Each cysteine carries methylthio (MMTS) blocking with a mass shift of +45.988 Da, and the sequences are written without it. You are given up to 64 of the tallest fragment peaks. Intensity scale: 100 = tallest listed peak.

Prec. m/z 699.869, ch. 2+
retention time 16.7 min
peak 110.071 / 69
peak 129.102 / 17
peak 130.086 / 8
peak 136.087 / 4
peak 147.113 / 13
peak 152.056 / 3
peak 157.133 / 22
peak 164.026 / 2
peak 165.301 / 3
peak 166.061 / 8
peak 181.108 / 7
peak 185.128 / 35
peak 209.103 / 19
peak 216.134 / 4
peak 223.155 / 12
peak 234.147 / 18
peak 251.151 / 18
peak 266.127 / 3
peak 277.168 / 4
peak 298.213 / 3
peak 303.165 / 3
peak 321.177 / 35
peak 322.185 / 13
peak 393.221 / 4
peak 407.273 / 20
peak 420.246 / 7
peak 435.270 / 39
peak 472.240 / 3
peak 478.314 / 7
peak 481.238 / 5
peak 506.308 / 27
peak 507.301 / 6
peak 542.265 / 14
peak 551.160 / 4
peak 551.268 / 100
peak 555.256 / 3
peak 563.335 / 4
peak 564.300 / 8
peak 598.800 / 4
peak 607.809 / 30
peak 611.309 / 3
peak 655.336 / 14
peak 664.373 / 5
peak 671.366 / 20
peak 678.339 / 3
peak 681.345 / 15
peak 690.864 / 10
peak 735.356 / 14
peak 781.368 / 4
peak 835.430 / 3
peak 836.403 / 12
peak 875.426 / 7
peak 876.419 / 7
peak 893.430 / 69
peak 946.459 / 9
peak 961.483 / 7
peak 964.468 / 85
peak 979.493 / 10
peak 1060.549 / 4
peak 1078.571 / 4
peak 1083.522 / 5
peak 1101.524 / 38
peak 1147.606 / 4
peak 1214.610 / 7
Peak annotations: 551.268 (y12^2+), 964.468 (y11), 893.430 (y10), 110.071 (immonium H), 435.270 (b4), 1101.524 (y12), 185.128 (b2), 321.177 (y3), 607.809 (y13^2+), 506.308 (b5), 157.133 (a2), 407.273 (a4), 209.103 (int. HA), 251.151 (int. IH), 234.147 (y2), 129.102 (y1-H2O), 542.265 (y12-H2O^2+), 735.356 (y8), 147.113 (y1), 322.185 (int. IHA), 836.403 (y9), 223.155 (int. IH-CO), 690.864 (prec-H2O^2+), 979.493 (b11), 946.459 (y11-H2O), 564.300 (y6), 130.086 (y1-NH3), 478.314 (a5), 961.483 (b11-H2O), 875.426 (b10-NH3), 420.246 (y4), 181.108 (int. HA-CO), 1214.610 (y13), 664.373 (b7), 1083.522 (y12-H2O), 563.335 (b6), 1078.571 (b12), 216.134 (y2-H2O), 1060.549 (b12-H2O), 598.800 (y13-H2O^2+), 678.339 (y7), 303.165 (y3-H2O), 298.213 (b3)
Top candidate: AIIHAGTGNGSVSSK
Assignment confidence: 99%
Mods: none; Molecular formula: C58H99N19O21; Calculated monoisotopic mass: 1397.7263 Da; Explained intensity: 88%; Bonds covered: 12 of 14; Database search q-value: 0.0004

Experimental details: Cleaved with trypsin. Fragmentation by HCD; spectra measured on Orbitrap Exploris 480.